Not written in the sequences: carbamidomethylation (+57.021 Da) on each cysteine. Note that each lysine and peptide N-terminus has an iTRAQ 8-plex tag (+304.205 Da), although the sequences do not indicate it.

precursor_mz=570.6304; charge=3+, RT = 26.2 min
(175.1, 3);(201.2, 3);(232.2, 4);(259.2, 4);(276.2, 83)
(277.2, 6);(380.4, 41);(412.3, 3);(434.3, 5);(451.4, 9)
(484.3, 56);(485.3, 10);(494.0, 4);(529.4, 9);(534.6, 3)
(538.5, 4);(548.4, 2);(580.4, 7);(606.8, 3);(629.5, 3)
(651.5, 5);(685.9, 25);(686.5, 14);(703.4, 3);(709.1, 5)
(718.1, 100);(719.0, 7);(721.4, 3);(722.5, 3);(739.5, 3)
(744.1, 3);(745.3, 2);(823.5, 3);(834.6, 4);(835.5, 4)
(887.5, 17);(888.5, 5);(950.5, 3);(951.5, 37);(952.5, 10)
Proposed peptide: EM[Oxidation]GTPDVRIDTR
Estimated confidence: 0.90
Alternative assignments: none in contention
Mods: oxidation on M2
Precursor error: -1.6 ppm
Intensity explained: 56%
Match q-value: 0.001
Matched peaks:
(175.1, 3) y1;(201.2, 3) unassigned;(232.2, 4) unassigned;(259.2, 4) y2-NH3;(276.2, 83) y2
(277.2, 6) unassigned;(380.4, 41) y6++;(412.3, 3) unassigned;(434.3, 5) b1;(451.4, 9) unassigned
(484.3, 56) unassigned;(485.3, 10) unassigned;(494.0, 4) unassigned;(529.4, 9) unassigned;(534.6, 3) unassigned
(538.5, 4) unassigned;(548.4, 2) unassigned;(580.4, 7) unassigned;(606.8, 3) unassigned;(629.5, 3) unassigned
(651.5, 5) unassigned;(685.9, 25) unassigned;(686.5, 14) unassigned;(703.4, 3) unassigned;(709.1, 5) unassigned
(718.1, 100) b10++;(719.0, 7) unassigned;(721.4, 3) b4-H2O;(722.5, 3) unassigned;(739.5, 3) b4
(744.1, 3) unassigned;(745.3, 2) unassigned;(823.5, 3) unassigned;(834.6, 4) unassigned;(835.5, 4) unassigned
(887.5, 17) unassigned;(888.5, 5) unassigned;(950.5, 3) unassigned;(951.5, 37) b6;(952.5, 10) b6 iso1

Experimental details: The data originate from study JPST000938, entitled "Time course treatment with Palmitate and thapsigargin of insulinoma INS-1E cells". Organism(s): Rattus rattus. Recorded for this sample: material: INS-1E insulinoma cells; strain: INS-1E. The proteins underwent trypsin digestion. MS instrument: LTQ Orbitrap Velos | fragmentation: CID. Low-resolution MS/MS; allow 0.5 m/z on fragment masses.